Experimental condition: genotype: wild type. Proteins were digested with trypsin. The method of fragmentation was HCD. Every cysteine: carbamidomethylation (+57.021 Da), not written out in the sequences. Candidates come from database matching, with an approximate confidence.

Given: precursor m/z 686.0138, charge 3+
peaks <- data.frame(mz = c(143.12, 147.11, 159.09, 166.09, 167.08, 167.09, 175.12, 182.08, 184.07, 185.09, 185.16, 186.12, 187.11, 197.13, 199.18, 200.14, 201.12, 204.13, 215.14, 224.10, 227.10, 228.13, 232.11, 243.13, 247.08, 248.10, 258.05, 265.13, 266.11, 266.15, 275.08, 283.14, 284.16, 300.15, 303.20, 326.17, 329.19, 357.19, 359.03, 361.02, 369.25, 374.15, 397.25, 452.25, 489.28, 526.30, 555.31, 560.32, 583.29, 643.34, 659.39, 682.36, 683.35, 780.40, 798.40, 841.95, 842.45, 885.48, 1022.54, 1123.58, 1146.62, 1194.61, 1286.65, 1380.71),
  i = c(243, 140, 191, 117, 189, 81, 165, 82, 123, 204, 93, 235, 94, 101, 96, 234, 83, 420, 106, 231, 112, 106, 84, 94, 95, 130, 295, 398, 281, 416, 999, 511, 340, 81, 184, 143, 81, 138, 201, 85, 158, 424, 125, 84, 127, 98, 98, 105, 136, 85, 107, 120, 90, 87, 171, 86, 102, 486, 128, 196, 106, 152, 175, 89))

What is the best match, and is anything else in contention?
* NCVPSVIYTHPEVAWVGK [0.99]

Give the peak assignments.
147.11 y(1); 159.09 imm. W; 186.12 y(2)-H2O; 187.11 y(2)-NH3; 204.13 y(2); 247.08 a(2); 258.05 b(2)-NH3; 266.15 int(VPS-H2O); 275.08 b(2); 284.16 int(VPS); 300.15 int(EVA); 303.20 y(3); 326.17 int(PEV); 357.19 int(VAW); 374.15 b(3); 489.28 y(4); 560.32 y(5); 583.29 int(PEVAW); 659.39 y(6); 682.36 int(PEVAWV); 841.95 y(15)++; 842.45 y(15)++ iso1; 885.48 y(8); 1022.54 y(9); 1123.58 y(10); 1286.65 y(11)

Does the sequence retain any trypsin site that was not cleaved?
The peptide contains none.

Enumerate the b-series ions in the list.
b2 and b3.

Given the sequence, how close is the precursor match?
Compared with the calculated m/z (686.0155), the error amounts to -2.5 ppm.

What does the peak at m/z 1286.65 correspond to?
The ion y(11) gives the peak at m/z 1286.65; it corresponds to the last 11 residues (YTHPEVAWVGK), charge 1+.